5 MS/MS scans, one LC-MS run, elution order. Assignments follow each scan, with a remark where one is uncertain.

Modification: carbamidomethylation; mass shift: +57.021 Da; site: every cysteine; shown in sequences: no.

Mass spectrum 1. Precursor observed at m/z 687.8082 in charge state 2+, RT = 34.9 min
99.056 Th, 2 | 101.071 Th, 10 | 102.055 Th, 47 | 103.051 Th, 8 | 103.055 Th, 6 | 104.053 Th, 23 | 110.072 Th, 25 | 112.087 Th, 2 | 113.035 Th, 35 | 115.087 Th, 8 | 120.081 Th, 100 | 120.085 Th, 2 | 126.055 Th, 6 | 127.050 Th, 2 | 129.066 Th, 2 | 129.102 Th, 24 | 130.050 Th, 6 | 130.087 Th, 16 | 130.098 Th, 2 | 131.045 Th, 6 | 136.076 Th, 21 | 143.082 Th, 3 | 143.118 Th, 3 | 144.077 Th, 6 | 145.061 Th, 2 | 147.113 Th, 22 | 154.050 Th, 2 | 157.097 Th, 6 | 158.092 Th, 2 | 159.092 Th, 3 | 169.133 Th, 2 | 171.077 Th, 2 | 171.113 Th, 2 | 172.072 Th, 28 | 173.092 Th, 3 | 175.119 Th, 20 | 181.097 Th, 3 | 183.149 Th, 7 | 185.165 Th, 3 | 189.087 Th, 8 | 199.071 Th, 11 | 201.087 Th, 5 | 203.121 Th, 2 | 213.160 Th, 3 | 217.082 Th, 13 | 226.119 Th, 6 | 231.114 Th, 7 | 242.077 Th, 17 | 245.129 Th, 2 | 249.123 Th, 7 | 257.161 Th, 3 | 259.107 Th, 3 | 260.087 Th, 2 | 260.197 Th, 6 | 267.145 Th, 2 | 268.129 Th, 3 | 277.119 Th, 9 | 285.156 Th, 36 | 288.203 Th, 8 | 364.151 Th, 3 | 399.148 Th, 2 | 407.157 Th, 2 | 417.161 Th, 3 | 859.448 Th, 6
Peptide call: not identified
Precursor neutral mass: 1373.602 Da

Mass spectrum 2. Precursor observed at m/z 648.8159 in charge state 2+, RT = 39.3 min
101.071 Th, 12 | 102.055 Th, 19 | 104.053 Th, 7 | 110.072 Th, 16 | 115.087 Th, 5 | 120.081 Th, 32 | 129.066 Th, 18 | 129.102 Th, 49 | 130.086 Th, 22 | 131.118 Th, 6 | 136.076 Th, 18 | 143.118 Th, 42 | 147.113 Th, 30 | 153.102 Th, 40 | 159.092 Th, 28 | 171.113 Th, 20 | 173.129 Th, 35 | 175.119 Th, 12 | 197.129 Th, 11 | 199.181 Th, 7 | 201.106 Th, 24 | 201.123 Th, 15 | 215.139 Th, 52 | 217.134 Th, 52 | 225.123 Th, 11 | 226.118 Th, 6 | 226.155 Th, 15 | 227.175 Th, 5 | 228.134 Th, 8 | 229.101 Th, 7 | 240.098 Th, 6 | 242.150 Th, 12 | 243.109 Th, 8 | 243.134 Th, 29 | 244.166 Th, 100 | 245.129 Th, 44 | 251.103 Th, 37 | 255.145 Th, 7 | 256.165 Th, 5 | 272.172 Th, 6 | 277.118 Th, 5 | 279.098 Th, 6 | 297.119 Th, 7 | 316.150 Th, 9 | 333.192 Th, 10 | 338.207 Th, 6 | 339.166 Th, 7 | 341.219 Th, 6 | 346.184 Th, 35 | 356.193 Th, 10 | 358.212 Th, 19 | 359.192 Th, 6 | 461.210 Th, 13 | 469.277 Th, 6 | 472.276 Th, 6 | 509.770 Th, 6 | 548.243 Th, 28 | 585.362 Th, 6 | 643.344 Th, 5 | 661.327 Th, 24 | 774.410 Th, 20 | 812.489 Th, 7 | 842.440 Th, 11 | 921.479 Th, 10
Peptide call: DYPFLLSN(deam)GNR
Estimated probability: 99%
Lower-ranked matches: none in contention
Intensity explained: 23% | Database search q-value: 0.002 | Precursor neutral mass: 1295.617 Da
Fragment annotation:
101.071 Th, 12 = ? | 102.055 Th, 19 = ? | 104.053 Th, 7 = ? | 110.072 Th, 16 = ? | 115.087 Th, 5 = ? | 120.081 Th, 32 = F immonium | 129.066 Th, 18 = ? | 129.102 Th, 49 = ? | 130.086 Th, 22 = ? | 131.118 Th, 6 = ? | 136.076 Th, 18 = Y immonium | 143.118 Th, 42 = ? | 147.113 Th, 30 = ? | 153.102 Th, 40 = ? | 159.092 Th, 28 = ? | 171.113 Th, 20 = ? | 173.129 Th, 35 = ? | 175.119 Th, 12 = y1 | 197.129 Th, 11 = ? | 199.181 Th, 7 = ? | 201.106 Th, 24 = ? | 201.123 Th, 15 = ? | 215.139 Th, 52 = ? | 217.134 Th, 52 = ? | 225.123 Th, 11 = ? | 226.118 Th, 6 = ? | 226.155 Th, 15 = ? | 227.175 Th, 5 = ? | 228.134 Th, 8 = ? | 229.101 Th, 7 = ? | 240.098 Th, 6 = ? | 242.150 Th, 12 = ? | 243.109 Th, 8 = ? | 243.134 Th, 29 = ? | 244.166 Th, 100 = ? | 245.129 Th, 44 = ? | 251.103 Th, 37 = a2 | 255.145 Th, 7 = ? | 256.165 Th, 5 = ? | 272.172 Th, 6 = ? | 277.118 Th, 5 = ? | 279.098 Th, 6 = b2 | 297.119 Th, 7 = ? | 316.150 Th, 9 = int(LSN(deam)) | 333.192 Th, 10 = ? | 338.207 Th, 6 = ? | 339.166 Th, 7 = ? | 341.219 Th, 6 = ? | 346.184 Th, 35 = y3 | 356.193 Th, 10 = ? | 358.212 Th, 19 = int(PFL) | 359.192 Th, 6 = ? | 461.210 Th, 13 = y4 | 469.277 Th, 6 = ? | 472.276 Th, 6 = ? | 509.770 Th, 6 = y9^2 | 548.243 Th, 28 = y5 | 585.362 Th, 6 = ? | 643.344 Th, 5 = ? | 661.327 Th, 24 = y6 | 774.410 Th, 20 = y7 | 812.489 Th, 7 = ? | 842.440 Th, 11 = ? | 921.479 Th, 10 = y8

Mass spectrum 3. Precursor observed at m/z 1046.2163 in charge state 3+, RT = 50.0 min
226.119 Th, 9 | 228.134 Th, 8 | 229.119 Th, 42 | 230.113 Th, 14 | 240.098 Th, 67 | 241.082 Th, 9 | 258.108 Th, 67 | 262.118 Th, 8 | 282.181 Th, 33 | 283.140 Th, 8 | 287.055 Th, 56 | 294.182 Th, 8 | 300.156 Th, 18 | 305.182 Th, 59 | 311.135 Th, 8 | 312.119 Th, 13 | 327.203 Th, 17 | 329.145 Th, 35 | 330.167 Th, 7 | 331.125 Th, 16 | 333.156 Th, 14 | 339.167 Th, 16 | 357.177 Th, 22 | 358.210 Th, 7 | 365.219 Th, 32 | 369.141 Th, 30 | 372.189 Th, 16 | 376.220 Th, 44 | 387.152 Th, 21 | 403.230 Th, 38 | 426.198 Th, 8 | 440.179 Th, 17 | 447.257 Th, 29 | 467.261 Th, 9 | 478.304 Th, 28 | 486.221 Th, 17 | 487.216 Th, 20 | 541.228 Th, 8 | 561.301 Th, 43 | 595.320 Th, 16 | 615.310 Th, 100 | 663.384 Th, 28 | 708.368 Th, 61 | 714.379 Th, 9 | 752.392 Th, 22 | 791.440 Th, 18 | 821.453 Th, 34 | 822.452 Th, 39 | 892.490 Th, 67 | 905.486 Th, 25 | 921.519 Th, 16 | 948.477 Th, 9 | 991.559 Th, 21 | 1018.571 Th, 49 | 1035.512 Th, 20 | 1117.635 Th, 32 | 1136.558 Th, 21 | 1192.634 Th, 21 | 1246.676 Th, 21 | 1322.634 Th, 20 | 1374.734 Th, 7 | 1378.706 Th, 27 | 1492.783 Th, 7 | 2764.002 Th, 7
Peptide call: PVPALGQQGGIVEQEAAIDASNVAIFNAATGK
Estimated probability: 99%
Lower-ranked matches: none in contention
Intensity explained: 70% | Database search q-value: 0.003 | Taxon: Vibrio anguillarum | Precursor neutral mass: 3135.627 Da
Fragment annotation:
226.119 Th, 9 = ? | 228.134 Th, 8 = int(GGI) | 229.119 Th, 42 = int(VE) | 230.113 Th, 14 = int(ATG) | 240.098 Th, 67 = int(EQ-18) | 241.082 Th, 9 = ? | 258.108 Th, 67 = int(EQ) | 262.118 Th, 8 = int(FN) | 282.181 Th, 33 = int(PAL) | 283.140 Th, 8 = ? | 287.055 Th, 56 = ? | 294.182 Th, 8 = b3 | 300.156 Th, 18 = int(AID) | 305.182 Th, 59 = y3 | 311.135 Th, 8 = int(QEA-18) | 312.119 Th, 13 = ? | 327.203 Th, 17 = int(GGIV) | 329.145 Th, 35 = int(QEA) | 330.167 Th, 7 = ? | 331.125 Th, 16 = ? | 333.156 Th, 14 = int(FNA) | 339.167 Th, 16 = int(VEQ-18) | 357.177 Th, 22 = int(VEQ) | 358.210 Th, 7 = y4-18 | 365.219 Th, 32 = b4 | 369.141 Th, 30 = int(EQE-18) | 372.189 Th, 16 = int(ASNV) | 376.220 Th, 44 = y4 | 387.152 Th, 21 = int(EQE) | 403.230 Th, 38 = ? | 426.198 Th, 8 = ? | 440.179 Th, 17 = ? | 447.257 Th, 29 = y5 | 467.261 Th, 9 = int(PALGQ) | 478.304 Th, 28 = b5 | 486.221 Th, 17 = int(VEQE) | 487.216 Th, 20 = ? | 541.228 Th, 8 = ? | 561.301 Th, 43 = y6 | 595.320 Th, 16 = int(PALGQQ) | 615.310 Th, 100 = ? | 663.384 Th, 28 = b7 | 708.368 Th, 61 = y7 | 714.379 Th, 9 = ? | 752.392 Th, 22 = ? | 791.440 Th, 18 = b8 | 821.453 Th, 34 = y8 | 822.452 Th, 39 = ? | 892.490 Th, 67 = y9 | 905.486 Th, 25 = b10 | 921.519 Th, 16 = ? | 948.477 Th, 9 = ? | 991.559 Th, 21 = y10 | 1018.571 Th, 49 = b11 | 1035.512 Th, 20 = ? | 1117.635 Th, 32 = b12 | 1136.558 Th, 21 = ? | 1192.634 Th, 21 = y12 | 1246.676 Th, 21 = b13 | 1322.634 Th, 20 = ? | 1374.734 Th, 7 = b14 | 1378.706 Th, 27 = y14 | 1492.783 Th, 7 = ? | 2764.002 Th, 7 = ?

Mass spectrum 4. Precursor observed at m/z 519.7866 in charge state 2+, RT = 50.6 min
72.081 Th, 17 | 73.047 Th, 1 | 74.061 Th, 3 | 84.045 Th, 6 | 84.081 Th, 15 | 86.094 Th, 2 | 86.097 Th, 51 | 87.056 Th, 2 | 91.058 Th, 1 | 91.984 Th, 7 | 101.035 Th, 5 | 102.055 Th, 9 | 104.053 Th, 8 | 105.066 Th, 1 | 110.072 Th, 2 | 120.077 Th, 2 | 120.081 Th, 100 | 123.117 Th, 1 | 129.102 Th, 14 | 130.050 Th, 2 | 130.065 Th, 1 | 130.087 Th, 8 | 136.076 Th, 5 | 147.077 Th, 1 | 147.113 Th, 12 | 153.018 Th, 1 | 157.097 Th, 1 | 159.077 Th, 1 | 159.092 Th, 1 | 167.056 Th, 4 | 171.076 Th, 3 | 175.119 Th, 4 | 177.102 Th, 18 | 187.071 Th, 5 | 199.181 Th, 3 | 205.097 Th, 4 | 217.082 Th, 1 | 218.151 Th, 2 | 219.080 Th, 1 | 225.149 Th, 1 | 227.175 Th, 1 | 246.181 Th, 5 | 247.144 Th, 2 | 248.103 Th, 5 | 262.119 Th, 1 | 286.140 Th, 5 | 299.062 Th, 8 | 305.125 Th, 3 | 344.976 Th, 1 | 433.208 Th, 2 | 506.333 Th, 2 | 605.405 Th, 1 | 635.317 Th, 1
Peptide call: (carb)-GFGEVFIVK
Estimated probability: 75%
Lower-ranked matches: none in contention
Precursor neutral mass: 1037.559 Da
Fragment annotation:
72.081 Th, 17 = V immonium | 73.047 Th, 1 = ? | 74.061 Th, 3 = ? | 84.045 Th, 6 = E-18 immonium | 84.081 Th, 15 = K-17 immonium | 86.094 Th, 2 = ? | 86.097 Th, 51 = L/I immonium | 87.056 Th, 2 = ? | 91.058 Th, 1 = ? | 91.984 Th, 7 = ? | 101.035 Th, 5 = b1 | 102.055 Th, 9 = E immonium | 104.053 Th, 8 = ? | 105.066 Th, 1 = ? | 110.072 Th, 2 = ? | 120.077 Th, 2 = ? | 120.081 Th, 100 = F immonium | 123.117 Th, 1 = ? | 129.102 Th, 14 = y1-18 | 130.050 Th, 2 = ? | 130.065 Th, 1 = ? | 130.087 Th, 8 = y1-17 | 136.076 Th, 5 = ? | 147.077 Th, 1 = ? | 147.113 Th, 12 = y1 | 153.018 Th, 1 = ? | 157.097 Th, 1 = ? | 159.077 Th, 1 = int(GE-28) | 159.092 Th, 1 = ? | 167.056 Th, 4 = ? | 171.076 Th, 3 = ? | 175.119 Th, 4 = ? | 177.102 Th, 18 = int(FG-28) | 187.071 Th, 5 = int(GE) | 199.181 Th, 3 = ? | 205.097 Th, 4 = int(FG) | 217.082 Th, 1 = ? | 218.151 Th, 2 = ? | 219.080 Th, 1 = ? | 225.149 Th, 1 = ? | 227.175 Th, 1 = ? | 246.181 Th, 5 = y2 | 247.144 Th, 2 = int(VF) | 248.103 Th, 5 = b2 | 262.119 Th, 1 = ? | 286.140 Th, 5 = int(GEV) | 299.062 Th, 8 = ? | 305.125 Th, 3 = b3 | 344.976 Th, 1 = ? | 433.208 Th, 2 = int(FGEV) | 506.333 Th, 2 = y4 | 605.405 Th, 1 = y5 | 635.317 Th, 1 = ?

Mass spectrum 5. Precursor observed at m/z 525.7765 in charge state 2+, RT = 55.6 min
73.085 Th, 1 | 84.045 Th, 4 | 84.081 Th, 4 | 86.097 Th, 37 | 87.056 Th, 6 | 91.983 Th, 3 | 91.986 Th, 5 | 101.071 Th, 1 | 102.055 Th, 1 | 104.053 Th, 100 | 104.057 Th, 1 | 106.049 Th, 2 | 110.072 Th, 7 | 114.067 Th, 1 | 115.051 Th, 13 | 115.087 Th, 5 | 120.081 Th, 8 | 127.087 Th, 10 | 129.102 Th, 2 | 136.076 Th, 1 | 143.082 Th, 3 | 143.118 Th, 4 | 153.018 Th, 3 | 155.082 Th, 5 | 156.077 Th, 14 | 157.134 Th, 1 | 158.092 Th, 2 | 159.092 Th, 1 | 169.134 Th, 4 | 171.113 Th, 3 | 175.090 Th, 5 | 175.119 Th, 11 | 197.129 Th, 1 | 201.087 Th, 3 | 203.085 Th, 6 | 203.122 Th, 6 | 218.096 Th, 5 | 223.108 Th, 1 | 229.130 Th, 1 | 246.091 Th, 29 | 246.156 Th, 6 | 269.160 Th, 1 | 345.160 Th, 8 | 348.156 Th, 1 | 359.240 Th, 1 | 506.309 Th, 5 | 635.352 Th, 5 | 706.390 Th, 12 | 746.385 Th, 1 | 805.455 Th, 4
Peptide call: (carb)-AMVAEFLAR
Estimated probability: 90%
Lower-ranked matches: none in contention
Intensity explained: 73% | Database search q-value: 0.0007 | Taxon: Vibrio anguillarum | Precursor neutral mass: 1049.538 Da
Fragment annotation:
73.085 Th, 1 = ? | 84.045 Th, 4 = E-18 immonium | 84.081 Th, 4 = ? | 86.097 Th, 37 = L/I immonium | 87.056 Th, 6 = a1 | 91.983 Th, 3 = ? | 91.986 Th, 5 = ? | 101.071 Th, 1 = ? | 102.055 Th, 1 = E immonium | 104.053 Th, 100 = M immonium | 104.057 Th, 1 = ? | 106.049 Th, 2 = ? | 110.072 Th, 7 = ? | 114.067 Th, 1 = ? | 115.051 Th, 13 = b1 | 115.087 Th, 5 = ? | 120.081 Th, 8 = F immonium | 127.087 Th, 10 = ? | 129.102 Th, 2 = ? | 136.076 Th, 1 = ? | 143.082 Th, 3 = ? | 143.118 Th, 4 = int(VA-28) | 153.018 Th, 3 = ? | 155.082 Th, 5 = ? | 156.077 Th, 14 = ? | 157.134 Th, 1 = ? | 158.092 Th, 2 = y1-17 | 159.092 Th, 1 = ? | 169.134 Th, 4 = ? | 171.113 Th, 3 = int(VA) | 175.090 Th, 5 = ? | 175.119 Th, 11 = y1 | 197.129 Th, 1 = ? | 201.087 Th, 3 = int(AE) | 203.085 Th, 6 = ? | 203.122 Th, 6 = ? | 218.096 Th, 5 = a2 | 223.108 Th, 1 = ? | 229.130 Th, 1 = y2-17 | 246.091 Th, 29 = b2 | 246.156 Th, 6 = y2 | 269.160 Th, 1 = ? | 345.160 Th, 8 = b3 | 348.156 Th, 1 = int(AEF) | 359.240 Th, 1 = y3 | 506.309 Th, 5 = y4 | 635.352 Th, 5 = y5 | 706.390 Th, 12 = y6 | 746.385 Th, 1 = ? | 805.455 Th, 4 = y7

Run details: The origin of the sample is Vibrio anguillarum. The study examines how the fish pathogen Vibrio anguillarum adapts its proteome to conditions mimicking vibriosis: growth phase, oxidative stress, iron limitation and exposure to salmon serum (complement). Cell pellets and secretomes were profiled by label-free proteomics. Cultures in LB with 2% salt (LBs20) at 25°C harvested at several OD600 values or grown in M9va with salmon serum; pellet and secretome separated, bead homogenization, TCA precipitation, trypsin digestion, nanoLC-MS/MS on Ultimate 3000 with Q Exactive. Digestion was done with trypsin. The measurements used Q Exactive as the mass spectrometer and HCD for fragmentation.